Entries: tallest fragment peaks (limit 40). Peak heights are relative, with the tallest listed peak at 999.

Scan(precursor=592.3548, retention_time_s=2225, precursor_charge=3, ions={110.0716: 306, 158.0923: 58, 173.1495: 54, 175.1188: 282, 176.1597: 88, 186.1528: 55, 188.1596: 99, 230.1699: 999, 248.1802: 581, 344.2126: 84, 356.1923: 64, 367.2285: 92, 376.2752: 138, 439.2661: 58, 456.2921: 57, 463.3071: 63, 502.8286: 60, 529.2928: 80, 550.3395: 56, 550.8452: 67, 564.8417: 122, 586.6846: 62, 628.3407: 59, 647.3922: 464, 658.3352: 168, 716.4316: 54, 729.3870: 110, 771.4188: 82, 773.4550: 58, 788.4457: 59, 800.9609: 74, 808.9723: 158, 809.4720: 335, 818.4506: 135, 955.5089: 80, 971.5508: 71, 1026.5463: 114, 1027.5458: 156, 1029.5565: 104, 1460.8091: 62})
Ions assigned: 230.1699: tag ion; 647.3922: y(4); 658.3352: b(4); 376.2752: y(1); 564.8417: b(6)²⁺; 344.2126: b(1); 771.4188: b(5); 529.2928: b(3); 463.3071: y(2); 586.6846: prec-NH3³⁺; 502.8286: y(5)²⁺; 550.3395: y(3); 716.4316: y(9)²⁺
Potential peptides:
  [TMT6plex]-NGQEIK[TMT6plex]PSSK[TMT6plex], 99%
Chemical formula: C69[13C]12H138N17[15N]3O23
Precursor mass error: -7.4 ppm
Cleavages seen: 8 of 9
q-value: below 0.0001
From protein: Myosin-binding protein C, fast-type (MYBPC2, A0A3Q2KR66)
Species: Equus caballus
Neutral mass: 1774.043 Da
Residues whose order the peaks leave open: G2-Q3

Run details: Sample from Equus caballus. Snap-frozen gluteus medius lysed in RIPA with protease inhibitors, FASP trypsin digestion, TMT11 labelling, fractionation, 125 min PepMap RSLC nanoLC, Q Exactive HF-X, top-20 HCD (120k MS1, 45k MS2). Sample conditions: strain: Thoroughbred; material: gluteus medius muscle; mixed groups: 5 RER-susceptible and 5 control horses in one TMT11 multiplex. Enzyme used for proteolysis: trypsin.